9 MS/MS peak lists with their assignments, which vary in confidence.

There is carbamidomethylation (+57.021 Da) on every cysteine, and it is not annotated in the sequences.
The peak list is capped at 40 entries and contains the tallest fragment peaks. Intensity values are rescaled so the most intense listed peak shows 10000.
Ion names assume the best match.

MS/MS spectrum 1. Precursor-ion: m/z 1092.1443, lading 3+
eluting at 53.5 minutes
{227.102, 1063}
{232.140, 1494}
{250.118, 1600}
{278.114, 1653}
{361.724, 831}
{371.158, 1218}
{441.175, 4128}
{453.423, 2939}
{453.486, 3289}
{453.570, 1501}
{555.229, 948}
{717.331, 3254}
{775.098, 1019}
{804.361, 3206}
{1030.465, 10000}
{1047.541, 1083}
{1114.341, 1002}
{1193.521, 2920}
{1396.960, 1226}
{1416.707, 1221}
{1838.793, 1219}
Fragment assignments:
- 227.102: internal PE
- 232.140: y2
- 250.118: a2
- 278.114: b2
- 441.175: b3
- 717.331: y6
- 804.361: y7
- 1030.465: y9
- 1193.521: y10
- 1838.793: b15
Peptide call: NYYLSGSDLIQCYNFGWYPESPVCEGR (confidence 0.90)
Monoisotopic mass: 3273.4172 Da | Organism: Homo sapiens

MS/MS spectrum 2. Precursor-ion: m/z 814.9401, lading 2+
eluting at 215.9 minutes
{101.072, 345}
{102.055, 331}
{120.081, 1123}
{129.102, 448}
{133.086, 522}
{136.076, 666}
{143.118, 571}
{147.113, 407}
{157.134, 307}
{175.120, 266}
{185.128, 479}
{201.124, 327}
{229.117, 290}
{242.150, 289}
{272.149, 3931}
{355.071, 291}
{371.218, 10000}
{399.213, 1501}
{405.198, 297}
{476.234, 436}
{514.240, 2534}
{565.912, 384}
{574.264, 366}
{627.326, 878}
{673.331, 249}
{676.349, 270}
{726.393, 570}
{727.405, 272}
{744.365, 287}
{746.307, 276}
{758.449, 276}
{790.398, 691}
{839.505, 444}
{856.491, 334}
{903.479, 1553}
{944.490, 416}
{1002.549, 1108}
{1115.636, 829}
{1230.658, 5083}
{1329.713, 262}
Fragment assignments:
- 102.055: immonium E
- 129.102: y1-H2O
- 147.113: y1
- 405.198: y3
- 476.234: y4
- 676.349: y6
- 790.398: y7
- 839.505: b9
- 903.479: y8
- 1002.549: y9
- 1115.636: y10
- 1230.658: y11
- 1329.713: y12
Peptide call: GGKGVDLVLNSLAEEK (confidence 0.90)
Monoisotopic mass: 1627.8781 Da | Organism: Homo sapiens

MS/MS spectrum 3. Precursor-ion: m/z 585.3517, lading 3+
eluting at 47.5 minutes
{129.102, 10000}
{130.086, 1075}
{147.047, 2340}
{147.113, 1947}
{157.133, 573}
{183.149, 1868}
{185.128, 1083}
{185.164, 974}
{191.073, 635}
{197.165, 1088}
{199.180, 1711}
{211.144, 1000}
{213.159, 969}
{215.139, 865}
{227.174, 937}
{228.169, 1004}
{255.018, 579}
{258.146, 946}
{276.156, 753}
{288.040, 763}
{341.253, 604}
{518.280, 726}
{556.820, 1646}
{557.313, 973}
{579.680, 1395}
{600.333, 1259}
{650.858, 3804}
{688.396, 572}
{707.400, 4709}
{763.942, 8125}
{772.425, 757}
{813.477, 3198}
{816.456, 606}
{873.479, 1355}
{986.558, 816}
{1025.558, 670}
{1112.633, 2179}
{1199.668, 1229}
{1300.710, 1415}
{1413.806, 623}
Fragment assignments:
- 129.102: y1-H2O
- 130.086: y1-NH3
- 147.113: y1
- 185.164: internal VI-CO
- 199.180: internal IL-CO
- 211.144: b2-NH3
- 213.159: internal VI
- 215.139: internal LT
- 227.174: internal IL
- 228.169: b2
- 258.146: y2-H2O
- 276.156: y2
- 341.253: b3
- 518.280: y4
- 556.820: y9^2+
- 579.680: precursor-NH3^3+
- 600.333: y10^2+
- 650.858: y11^2+
- 707.400: y12^2+
- 763.942: y13^2+
- 813.477: y14^2+
- 1112.633: y9
- 1199.668: y10
- 1300.710: y11
- 1413.806: y12
Peptide call: KVILTSPLIRDELEK (confidence 0.99)
Monoisotopic mass: 1753.0349 Da | Organism: Homo sapiens

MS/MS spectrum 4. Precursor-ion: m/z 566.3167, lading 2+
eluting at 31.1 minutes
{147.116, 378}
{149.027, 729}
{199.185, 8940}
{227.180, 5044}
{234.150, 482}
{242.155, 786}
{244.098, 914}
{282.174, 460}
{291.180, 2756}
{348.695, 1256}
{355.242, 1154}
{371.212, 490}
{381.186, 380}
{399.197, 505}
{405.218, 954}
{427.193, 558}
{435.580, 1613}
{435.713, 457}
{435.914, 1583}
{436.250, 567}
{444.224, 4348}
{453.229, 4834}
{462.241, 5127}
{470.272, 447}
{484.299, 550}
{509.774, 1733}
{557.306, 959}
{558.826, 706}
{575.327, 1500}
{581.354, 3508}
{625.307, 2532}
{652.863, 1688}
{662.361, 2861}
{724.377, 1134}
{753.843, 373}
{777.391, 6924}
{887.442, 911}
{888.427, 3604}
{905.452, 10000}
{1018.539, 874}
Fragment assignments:
- 444.224: y5-H2O
- 453.229: y9^2+
- 509.774: y10^2+
- 557.306: precursor-H2O^2+
- 887.442: y9-H2O
- 888.427: y9-NH3
- 905.452: y9
- 1018.539: y10
Peptide call: LLKDSLGGNSK (confidence 0.60)

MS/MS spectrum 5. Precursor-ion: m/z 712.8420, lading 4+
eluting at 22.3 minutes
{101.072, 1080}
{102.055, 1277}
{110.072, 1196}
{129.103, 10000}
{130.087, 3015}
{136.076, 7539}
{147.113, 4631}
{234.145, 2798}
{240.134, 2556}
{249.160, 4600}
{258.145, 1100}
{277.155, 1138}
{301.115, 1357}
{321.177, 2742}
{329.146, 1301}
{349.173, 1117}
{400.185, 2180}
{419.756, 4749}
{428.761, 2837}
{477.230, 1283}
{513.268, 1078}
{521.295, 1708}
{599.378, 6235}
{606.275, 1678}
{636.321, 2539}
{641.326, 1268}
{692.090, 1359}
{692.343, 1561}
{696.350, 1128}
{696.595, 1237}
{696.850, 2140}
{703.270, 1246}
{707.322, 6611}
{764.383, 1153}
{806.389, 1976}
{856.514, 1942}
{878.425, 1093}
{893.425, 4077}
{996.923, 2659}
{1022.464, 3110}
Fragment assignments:
- 101.072: immonium Q
- 102.055: immonium E
- 129.103: y1-H2O
- 130.087: y1-NH3
- 147.113: y1
- 234.145: y2
- 301.115: internal DNA
- 329.146: internal VDN
- 349.173: y3
- 400.185: internal VDNA
- 477.230: y4
- 606.275: y5
- 707.322: y6
- 806.389: y7
- 893.425: y8
- 1022.464: y9
Peptide call: [Carbamyl]-KVQWKVDNALQSGNSQESVTEQDSK (confidence 0.90)
Monoisotopic mass: 2847.3635 Da

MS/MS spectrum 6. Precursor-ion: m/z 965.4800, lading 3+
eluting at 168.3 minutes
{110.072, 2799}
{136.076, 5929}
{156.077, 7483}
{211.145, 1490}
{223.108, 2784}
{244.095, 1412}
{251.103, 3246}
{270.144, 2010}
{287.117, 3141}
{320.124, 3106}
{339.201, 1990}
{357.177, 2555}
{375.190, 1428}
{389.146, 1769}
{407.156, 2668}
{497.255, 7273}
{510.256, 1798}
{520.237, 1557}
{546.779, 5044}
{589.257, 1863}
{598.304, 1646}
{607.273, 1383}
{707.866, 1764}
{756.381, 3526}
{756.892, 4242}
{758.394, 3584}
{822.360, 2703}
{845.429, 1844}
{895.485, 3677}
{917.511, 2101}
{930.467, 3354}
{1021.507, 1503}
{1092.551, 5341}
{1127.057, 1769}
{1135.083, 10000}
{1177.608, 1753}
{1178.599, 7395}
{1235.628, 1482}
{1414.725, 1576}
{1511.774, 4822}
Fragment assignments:
- 110.072: immonium H
- 136.076: immonium Y
- 156.077: y1
- 211.145: internal PI
- 223.108: a2
- 251.103: b2
- 270.144: internal ATP
- 287.117: y2
- 320.124: b3-H2O
- 339.201: internal PIQ
- 375.190: internal SSSL
- 407.156: b4-H2O
- 497.255: y4
- 520.237: b5-H2O
- 546.779: y10^2+
- 598.304: y5
- 607.273: b6-H2O
- 707.866: y13^2+
- 756.381: y14^2+
- 930.467: y17^2+
- 1021.507: y19-NH3^2+
- 1092.551: y10
- 1135.083: y21^2+
- 1178.599: y22^2+
- 1414.725: y13
- 1511.774: y14
Peptide call: YSSSLSPIQAPNHPPPQPPTQATPLMH with an M+1 precursor (confidence 0.90)
Monoisotopic mass: 2892.4229 Da | Organism: Homo sapiens

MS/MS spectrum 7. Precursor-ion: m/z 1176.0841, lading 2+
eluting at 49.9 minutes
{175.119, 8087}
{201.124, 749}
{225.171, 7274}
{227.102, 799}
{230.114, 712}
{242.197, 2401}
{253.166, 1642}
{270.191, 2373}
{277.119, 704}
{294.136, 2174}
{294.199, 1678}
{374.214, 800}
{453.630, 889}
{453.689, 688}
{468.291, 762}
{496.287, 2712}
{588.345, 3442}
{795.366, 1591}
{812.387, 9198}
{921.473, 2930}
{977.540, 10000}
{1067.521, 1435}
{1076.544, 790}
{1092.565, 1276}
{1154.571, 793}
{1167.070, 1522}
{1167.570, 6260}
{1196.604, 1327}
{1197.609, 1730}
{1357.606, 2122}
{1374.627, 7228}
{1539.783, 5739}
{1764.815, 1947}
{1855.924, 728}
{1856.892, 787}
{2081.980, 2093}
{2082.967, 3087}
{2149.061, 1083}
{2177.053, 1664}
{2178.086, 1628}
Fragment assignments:
- 175.119: y1
- 227.102: internal PE
- 230.114: internal TGA
- 242.197: a2
- 253.166: b2-NH3
- 270.191: b2
- 277.119: internal FE
- 374.214: y4
- 468.291: a4
- 496.287: b4
- 588.345: y6
- 795.366: b8-NH3
- 812.387: b8
- 977.540: y9
- 1092.565: y10
- 1167.070: precursor-H2O^2+
- 1167.570: precursor-NH3^2+
- 1357.606: b13-NH3
- 1374.627: b13
- 1539.783: y14
- 2081.980: y20
- 2082.967: y20 isotope
- 2149.061: a21
- 2177.053: b21
Peptide call: RIPESGGDNSVFDIFELTGAAR (confidence 0.90)
Monoisotopic mass: 2350.1553 Da | Organism: Homo sapiens

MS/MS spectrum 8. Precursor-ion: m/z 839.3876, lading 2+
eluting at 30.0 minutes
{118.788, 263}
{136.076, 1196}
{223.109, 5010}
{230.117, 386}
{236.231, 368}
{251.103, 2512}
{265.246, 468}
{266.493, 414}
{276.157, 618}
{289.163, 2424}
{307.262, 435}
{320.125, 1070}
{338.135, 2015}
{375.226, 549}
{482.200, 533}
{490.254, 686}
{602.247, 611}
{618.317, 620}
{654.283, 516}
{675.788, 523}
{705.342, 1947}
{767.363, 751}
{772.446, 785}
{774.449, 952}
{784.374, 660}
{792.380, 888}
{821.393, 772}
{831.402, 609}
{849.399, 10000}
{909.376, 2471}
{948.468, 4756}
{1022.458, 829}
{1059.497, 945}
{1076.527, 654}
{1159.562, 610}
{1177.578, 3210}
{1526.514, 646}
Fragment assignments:
- 136.076: immonium Y
- 223.109: a2
- 230.117: internal TQ
- 251.103: b2
- 276.157: y2
- 320.125: b3-H2O
- 338.135: b3
- 375.226: y3
- 490.254: y4
- 602.247: b5
- 618.317: y6
- 705.342: y7
- 792.380: y8
- 849.399: y9
- 948.468: y10
- 1059.497: y11-NH3
- 1076.527: y11
- 1159.562: y12-H2O
- 1177.578: y12
Peptide call: SYSYTQVGSSGADVEK (confidence 0.99)
Monoisotopic mass: 1676.7530 Da | Organism: Homo sapiens

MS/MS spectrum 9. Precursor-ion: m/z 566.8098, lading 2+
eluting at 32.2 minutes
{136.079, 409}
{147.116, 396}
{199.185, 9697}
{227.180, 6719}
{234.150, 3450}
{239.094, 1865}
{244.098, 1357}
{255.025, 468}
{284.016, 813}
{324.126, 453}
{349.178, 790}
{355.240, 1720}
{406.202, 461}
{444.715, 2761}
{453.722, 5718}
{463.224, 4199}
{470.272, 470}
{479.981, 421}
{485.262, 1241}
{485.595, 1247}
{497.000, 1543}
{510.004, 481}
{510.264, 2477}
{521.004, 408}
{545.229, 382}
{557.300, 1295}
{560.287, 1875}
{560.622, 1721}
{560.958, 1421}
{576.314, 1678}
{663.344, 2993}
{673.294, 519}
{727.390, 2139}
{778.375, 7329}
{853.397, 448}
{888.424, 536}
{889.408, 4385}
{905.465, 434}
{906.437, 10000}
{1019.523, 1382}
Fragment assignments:
- 444.715: y9-H2O^2+
- 453.722: y9^2+
- 510.264: y10^2+
- 888.424: y9-H2O
- 889.408: y9-NH3
- 906.437: y9
- 1019.523: y10
Peptide call: LLKDSLGGN[Deamidated]SK (confidence 0.85)
Monoisotopic mass: 1131.6136 Da

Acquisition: Species sampled: Homo sapiens. Fragmented by HCD.